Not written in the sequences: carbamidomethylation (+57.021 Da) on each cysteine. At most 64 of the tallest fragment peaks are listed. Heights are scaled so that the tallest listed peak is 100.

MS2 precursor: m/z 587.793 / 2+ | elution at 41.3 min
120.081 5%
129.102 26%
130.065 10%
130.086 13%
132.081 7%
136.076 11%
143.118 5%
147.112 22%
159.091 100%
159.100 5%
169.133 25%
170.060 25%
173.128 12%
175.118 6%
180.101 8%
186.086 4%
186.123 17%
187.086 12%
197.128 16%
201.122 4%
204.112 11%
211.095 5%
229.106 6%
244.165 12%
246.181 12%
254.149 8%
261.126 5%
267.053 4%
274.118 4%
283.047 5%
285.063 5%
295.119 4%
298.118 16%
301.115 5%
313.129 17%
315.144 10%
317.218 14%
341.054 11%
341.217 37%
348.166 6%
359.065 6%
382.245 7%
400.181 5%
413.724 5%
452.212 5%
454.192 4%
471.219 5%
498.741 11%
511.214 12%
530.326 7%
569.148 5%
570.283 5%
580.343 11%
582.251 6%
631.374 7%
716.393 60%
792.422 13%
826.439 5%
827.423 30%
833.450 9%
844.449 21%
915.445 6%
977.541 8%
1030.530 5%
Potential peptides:
1) GSWQGENVAVK | 99%
Modifications: none
Formula: C51H79N15O17
Monoisotopic mass: 1173.5778 Da
Protein's organism: Homo sapiens
Peak annotations:
159.091	W immonium
716.393	y7
827.423	y8-NH3
129.102	y1-H2O
147.112	y1
844.449	y8
313.129	b3-H2O
317.218	y3
130.086	y1-NH3
246.181	y2
530.326	y5
1030.530	y9
826.439	y8-H2O
301.115	internal GEN
413.724	y8-H2O 2+
400.181	internal GENV

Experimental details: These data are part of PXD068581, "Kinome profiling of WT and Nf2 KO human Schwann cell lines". Sample origin: Homo sapiens. Experimental condition: strain: hTERT ipn02.3 2lambda Schwann cell line; material: cultured Schwann cells; genotype: NF2 knockout; clone: NF2 knockout clone 3; medium: DMEM with 10% fetal bovine serum; extract: multiplexed kinase inhibitor bead (MIB) enrichment. Peptides were generated by digestion with trypsin. Which instrument and fragmentation? Q Exactive HF and HCD.